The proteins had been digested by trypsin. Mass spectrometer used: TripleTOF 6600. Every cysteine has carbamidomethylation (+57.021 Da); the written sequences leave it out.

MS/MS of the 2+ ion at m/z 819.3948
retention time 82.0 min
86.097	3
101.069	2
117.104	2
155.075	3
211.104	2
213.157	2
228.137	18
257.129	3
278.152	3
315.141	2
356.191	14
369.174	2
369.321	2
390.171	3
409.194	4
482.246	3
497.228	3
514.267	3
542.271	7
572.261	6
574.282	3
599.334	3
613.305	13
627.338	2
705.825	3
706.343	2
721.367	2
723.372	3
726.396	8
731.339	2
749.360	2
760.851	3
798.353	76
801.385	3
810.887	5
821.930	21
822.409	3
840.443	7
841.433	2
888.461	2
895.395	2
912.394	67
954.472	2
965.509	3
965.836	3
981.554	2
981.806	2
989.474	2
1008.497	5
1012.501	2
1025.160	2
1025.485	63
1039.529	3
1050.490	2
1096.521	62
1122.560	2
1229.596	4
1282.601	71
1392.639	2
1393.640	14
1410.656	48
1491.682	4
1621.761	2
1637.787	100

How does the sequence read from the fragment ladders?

The uncharged mass of the precursor at m/z 819.3948 (2+) is 1636.775 Da.

y ladder (C-terminus first), start = water + proton (19.018):
y2 278.152: +259.134 = maybe K + M; order not shown
y3 409.194: +131.042 = M
y4 572.261: +163.067 = Y
y6 798.353: +226.092 = maybe E + P; order not shown
y7 912.394: +114.041 = N
y8 1025.485: +113.091 = L/I
y9 1096.521: +71.036 = A
y10 1282.601: +186.080 = W
y11 1410.656: +128.055 = Q
From: last y ion; to: whole peptide (MH+); difference: 227.13 = maybe A + R, or L/I + N, or Q + V; order not shown

b-ion ladder, read starting at the N-terminus, from a single proton (1.007):
b2 228.137: +227.130 = maybe A + R, or L/I + N, or Q + V; order not shown
b3 356.191: +128.054 = Q
b4 542.271: +186.080 = W
b5 613.305: +71.034 = A
b6 726.396: +113.091 = L/I
b7 840.443: +114.047 = N
b? 1229.596: +389.153 = a gap (residues unknown)
b? 1491.682: +262.086 = maybe D + F, or M + M; order not shown
Step from the last b ion to MH+ less water: 128.09 = K

Between the cleavages of b 1491.682 and y 278.152, by the precursor mass: 131.04 = M

Sequence with mass gaps: (227.130 Da)QWALN(226.092 Da)YMMK. Read L as L or I.

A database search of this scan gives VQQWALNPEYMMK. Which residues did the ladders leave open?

VQ weighs 227.127, for the gap of 227.130.
PE weighs 226.095, for the gap of 226.092.
The peptide's calculated mass is 1636.774 Da.

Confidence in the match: 99%
Matched peaks: Imm-L/I = 86.097, b2-NH3 = 211.104, b2 = 228.137, y2 = 278.152, b3 = 356.191, y3 = 409.194, b4 = 542.271, y4 = 572.261, b5 = 613.305, y11++ = 705.825, b6 = 726.396, y12-H2O++ = 760.851, y6 = 798.353, p-NH3++ = 810.887, b7 = 840.443, y7 = 912.394, y8 = 1025.485, y9 = 1096.521, b10 = 1229.596, y10 = 1282.601, y11-H2O = 1392.639, y11-NH3 = 1393.640, y11 = 1410.656, b12 = 1491.682, p = 1637.787